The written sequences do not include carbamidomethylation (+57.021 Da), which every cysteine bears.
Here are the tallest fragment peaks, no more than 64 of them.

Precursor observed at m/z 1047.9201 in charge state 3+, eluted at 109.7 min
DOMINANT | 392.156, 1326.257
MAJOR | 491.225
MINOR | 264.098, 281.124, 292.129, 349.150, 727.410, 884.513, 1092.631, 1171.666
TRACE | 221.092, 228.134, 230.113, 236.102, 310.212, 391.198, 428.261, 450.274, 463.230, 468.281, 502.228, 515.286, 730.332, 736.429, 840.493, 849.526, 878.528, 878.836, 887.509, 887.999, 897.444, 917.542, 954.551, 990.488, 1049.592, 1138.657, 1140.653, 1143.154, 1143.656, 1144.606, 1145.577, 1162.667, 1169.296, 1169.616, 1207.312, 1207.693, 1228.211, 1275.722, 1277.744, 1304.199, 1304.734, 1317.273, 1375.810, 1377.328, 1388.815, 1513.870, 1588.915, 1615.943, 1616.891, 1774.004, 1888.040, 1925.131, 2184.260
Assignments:
  228.134 internal QV
  236.102 a2
  264.098 b2
  292.129 internal YQ
  310.212 internal PVL
  391.198 internal YQV
  392.156 b3
  428.261 y4
  463.230 a4
  468.281 y9-H2O²⁺
  491.225 b4
  727.410 y7
  840.493 y8
  887.509 y17²⁺
  917.542 y27³⁺
  1092.631 y21²⁺
  1138.657 y11
  1143.154 y22²⁺
  1143.656 y22²⁺+i
  1162.667 y23-H2O²⁺
  1171.666 y23²⁺
  1228.211 y24²⁺
  1275.722 y12
  1277.744 y25²⁺
  1317.273 y26-H2O²⁺
  1326.257 y26²⁺
  1375.810 y27²⁺
  1388.815 y13
  1588.915 y15
  1774.004 y17
  2184.260 y21
Leading candidate: (carb)-GYQVPVLGTPSLLGQSLLHGQLIPTTGPVR (confidence 0.99)
Modifications: carbamylation on the N-terminus | Chemical formula: C142H233N39O41 | Precursor mass error: +1.2 ppm | Matched intensity: 79% | Bonds covered: 16 of 29 | Organism: Homo sapiens | Residues the ladder does not order: G1-Y2, P10-L13, G14-Q15, S16-L17, G20-L22, P24-T26, G27-R30

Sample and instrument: Organism of origin: Homo sapiens. Experimental condition: strain: U2OS; treatment: hydroxyurea; time: 24 h; extract: His10-SUMO-2 conjugate purification (denaturing). Digestion enzyme: trypsin. Dissociation method: HCD.